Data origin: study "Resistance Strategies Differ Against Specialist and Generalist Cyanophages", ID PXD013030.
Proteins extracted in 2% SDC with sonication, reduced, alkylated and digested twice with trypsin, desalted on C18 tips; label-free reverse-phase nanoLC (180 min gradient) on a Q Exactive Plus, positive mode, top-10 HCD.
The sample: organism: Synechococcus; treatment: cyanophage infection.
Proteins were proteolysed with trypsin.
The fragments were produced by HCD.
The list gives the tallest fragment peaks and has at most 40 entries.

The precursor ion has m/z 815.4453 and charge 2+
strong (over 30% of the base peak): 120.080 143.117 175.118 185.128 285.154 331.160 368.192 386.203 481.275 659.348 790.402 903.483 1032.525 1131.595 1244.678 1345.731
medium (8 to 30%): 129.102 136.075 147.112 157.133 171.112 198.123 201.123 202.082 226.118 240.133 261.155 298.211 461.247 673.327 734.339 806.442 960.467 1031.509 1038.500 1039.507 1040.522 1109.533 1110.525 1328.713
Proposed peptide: (cam)-LNTIVELNSNTINK
Confidence: good, 85%
Next best: other [speculative, 15%]
Elemental formula: C69H120N20O25; Calculated monoisotopic mass: 1628.8733 Da; Share of listed intensity explained: 58%; Bond coverage: 9 of 13; Measured neutral mass: 1628.876 Da; Order not fixed by the main ion series: N8-I12
Matched peaks: a1 = 143.117, y10 = 1131.595, y9 = 1032.525, b3 = 386.203, b3-H2O = 368.192, b2 = 285.154, b4-H2O = 481.275, y7 = 790.402, y8 = 903.483, y12 = 1345.731, y11 = 1244.678, y1-H2O = 129.102, y2 = 261.155, precursor-H2O++ = 806.442, y12-NH3 = 1328.713, internal NS = 202.082, b1 = 171.112, y1 = 147.112